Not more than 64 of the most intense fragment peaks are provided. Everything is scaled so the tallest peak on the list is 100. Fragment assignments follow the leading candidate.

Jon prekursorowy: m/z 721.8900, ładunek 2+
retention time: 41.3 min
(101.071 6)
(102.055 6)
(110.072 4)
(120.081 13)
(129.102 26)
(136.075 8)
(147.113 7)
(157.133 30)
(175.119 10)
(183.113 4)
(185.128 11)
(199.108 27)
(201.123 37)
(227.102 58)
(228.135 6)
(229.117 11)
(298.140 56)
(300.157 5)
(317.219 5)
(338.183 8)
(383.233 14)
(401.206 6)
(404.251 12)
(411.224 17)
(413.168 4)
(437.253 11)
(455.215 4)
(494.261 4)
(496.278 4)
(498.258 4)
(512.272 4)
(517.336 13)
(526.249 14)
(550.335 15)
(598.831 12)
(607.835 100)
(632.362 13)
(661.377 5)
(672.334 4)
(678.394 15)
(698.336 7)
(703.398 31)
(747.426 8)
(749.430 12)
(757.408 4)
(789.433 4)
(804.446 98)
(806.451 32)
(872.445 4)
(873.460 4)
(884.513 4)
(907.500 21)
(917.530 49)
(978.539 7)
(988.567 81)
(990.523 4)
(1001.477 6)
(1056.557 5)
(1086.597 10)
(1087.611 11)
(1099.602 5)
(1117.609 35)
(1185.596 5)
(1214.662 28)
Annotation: 102.055 = immonium E; 129.102 = y1-H2O; 147.113 = y1; 199.108 = PE-CO internal; 201.123 = a2; 227.102 = PE internal; 229.117 = b2; 298.140 = PEA internal; 317.219 = y3; 404.251 = y4; 411.224 = LPEA internal; 455.215 = b4; 498.258 = a5; 512.272 = PEAIT internal; 517.336 = y5; 526.249 = b5; 598.831 = y12-H2O 2+; 607.835 = y12 2+; 632.362 = y6; 703.398 = y7; 804.446 = y8; 917.530 = y9; 988.567 = y10; 1099.602 = y11-H2O; 1117.609 = y11; 1214.662 = y12
What it could be:
#1 DLPEAITADISGLK	0.99
Mods: none
Formula: C63H107N15O23
Monoisotopic mass: 1441.7664 Da
Mass error: -0.7 ppm
Explained intensity: 69%
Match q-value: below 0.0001
From protein: Large ribosomal subunit protein bL25 (rplY, B2UL21)
Location: 138-151
Organism: Akkermansia muciniphila
Observed mass: 1441.765 Da
Stretches of unproven order: D1-L2, G12-L13
Likely also present: AIDTLKLEGDEATGAQIVYR (3+), giving 175.119 = y1; 185.128 = b2; 300.157 = b3; 338.183 = y2; 401.206 = b4; 437.253 = y3; 550.335 = y4; 678.394 = y5; 749.430 = y6; 806.451 = y7; 884.513 = b8; 907.500 = y8; 978.539 = y9; 1056.557 = b10; 1185.596 = b11

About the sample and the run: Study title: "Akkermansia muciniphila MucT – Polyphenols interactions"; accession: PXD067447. The material is from Akkermansia muciniphila ATCC BAA-835. Recorded for this sample: strain: MucT (ATCC BAA-835); material: cells; medium: basal medium; treatment: vehicle control; time: 12 h. The protease used was trypsin. Note that the data were acquired on Orbitrap Exploris 480 with HCD fragmentation.